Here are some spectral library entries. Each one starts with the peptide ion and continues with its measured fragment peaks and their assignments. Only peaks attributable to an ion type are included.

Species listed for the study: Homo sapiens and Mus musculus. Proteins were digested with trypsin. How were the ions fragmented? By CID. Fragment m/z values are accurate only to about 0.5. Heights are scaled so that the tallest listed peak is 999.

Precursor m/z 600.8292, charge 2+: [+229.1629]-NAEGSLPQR
(1027.52 96) b8 isotope
(1026.35 161) b8
(858.24 40) y8 isotope
(857.28 210) y8
(786.16 155) y7
(784.48 40) b6-H2O isotope
(783.29 163) b6-H2O
(768.27 53) y7-H2O
(689.33 43) b5 isotope
(688.19 372) b5
(670.29 50) b5-H2O
(657.25 431) y6
(592.07 999) parent-H2O++
(545.16 74) b3 isotope
(544.11 386) b3
(415.04 133) b2
(400.22 165) y3
(344.03 154) b1
ID confidence: fairly confident, 95%